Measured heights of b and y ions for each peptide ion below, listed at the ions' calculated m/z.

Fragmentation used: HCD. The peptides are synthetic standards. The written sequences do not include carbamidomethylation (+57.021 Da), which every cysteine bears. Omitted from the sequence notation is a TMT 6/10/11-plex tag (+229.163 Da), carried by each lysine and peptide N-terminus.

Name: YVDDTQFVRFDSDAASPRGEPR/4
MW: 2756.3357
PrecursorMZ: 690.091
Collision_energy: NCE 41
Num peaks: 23
175.119 29 y1+
272.172 100 y2+
356.198 3 y6++
393.234 13 b1+
399.714 1 y7++
458.236 6 y4+
470.752 20 y9++
492.302 7 b2+
571.781 5 y11++
607.329 12 b3+
629.295 1 y12++
677.354 2 b9++
679.336 3 y18+++
702.829 2 y13++
722.356 20 b4+
808.401 5 b11++
823.404 5 b5+
829.398 2 b20+++
909.431 13 b13++
944.949 2 b14++
951.462 5 b6+
980.468 1 b15++
1098.531 2 b7+

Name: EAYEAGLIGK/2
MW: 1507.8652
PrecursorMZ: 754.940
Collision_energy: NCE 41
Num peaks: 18
359.213 100 b1+
376.276 39 y1+
430.250 71 b2+
433.297 68 y2+
546.381 33 y3+
593.313 47 b3+
659.465 9 y4+
716.487 21 y5+
722.356 69 b4+
787.524 20 y6+
793.393 31 b5+
850.414 81 b6+
916.567 8 y7+
963.498 27 b7+
1076.583 8 b8+
1079.630 5 y8+
1133.604 2 b9+
1150.667 6 y9+

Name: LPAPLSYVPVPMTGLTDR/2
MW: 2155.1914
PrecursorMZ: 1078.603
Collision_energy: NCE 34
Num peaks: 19
175.119 19 y1+
343.254 100 b1+
440.307 7 b2+
511.344 31 b3+
561.299 5 y5+
721.481 6 b5+
808.513 6 b6+
823.435 6 y15++
890.440 17 y8+
907.479 10 y17++
971.576 10 b7+
1070.645 20 b8+
1086.561 58 y10+
1185.630 12 y11+
1266.766 8 b10+
1348.693 6 y12+
1435.725 10 y13+
1645.862 15 y15+
1813.952 29 y17+

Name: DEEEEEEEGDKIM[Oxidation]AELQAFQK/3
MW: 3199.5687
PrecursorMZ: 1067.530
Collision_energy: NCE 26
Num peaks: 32
345.197 13 b1+
376.276 18 y1+
474.240 5 b2+
504.334 11 y2+
603.282 8 b3+
651.403 11 y3+
722.440 15 y4+
732.325 8 b4+
850.498 14 y5+
861.368 10 b5+
889.404 15 b11++
891.023 100 y11++
945.946 29 b12++
963.582 14 y6+
977.048 24 y13++
990.410 8 b6+
1019.464 15 b13++
1041.569 15 y14++
1054.983 15 b14++
1092.625 4 y7+
1106.090 9 y15++
1119.504 23 b15++
1163.662 7 y8+
1170.611 8 y16++
1176.046 12 b16++
1235.133 5 y17++
1240.075 14 b17++
1248.495 11 b8+
1275.594 8 b18++
1310.698 5 y9+
1413.157 5 b20++
1420.544 23 b10+

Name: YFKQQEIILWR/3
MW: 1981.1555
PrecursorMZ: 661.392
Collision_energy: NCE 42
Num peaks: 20
175.119 69 y1+
361.198 16 y2+
393.234 28 b1+
449.284 21 b3++
474.282 12 y3+
513.313 20 b4++
540.302 11 b2+
577.342 23 b5++
587.366 11 y4+
641.863 100 b6++
698.405 37 b7++
700.450 14 y5+
721.938 4 y9++
754.948 11 b8++
795.472 7 y10++
811.490 3 b9++
829.493 7 y6+
904.529 2 b10++
957.552 6 y7+
1085.610 5 y8+

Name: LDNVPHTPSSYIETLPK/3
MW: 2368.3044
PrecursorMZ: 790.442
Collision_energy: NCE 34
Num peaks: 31
237.168 1 y2++
343.254 2 b1+
376.276 10 y1+
453.256 22 b6++
458.281 10 b2+
473.328 100 y2+
503.780 28 b7++
552.306 3 b8++
572.324 14 b3+
586.413 12 y3+
595.822 4 b9++
639.338 5 b10++
671.393 46 b4+
682.387 3 y10++
687.460 19 y4+
720.870 6 b11++
732.911 1 y11++
777.412 9 b12++
816.503 22 y5+
841.933 11 b13++
849.967 2 y13++
892.457 6 b14++
905.504 13 b6+
929.587 11 y6+
948.999 2 b15++
1006.552 12 b7+
1092.650 4 y7+
1179.682 3 y8+
1266.714 2 y9+
1363.767 11 y10+
1464.815 1 y11+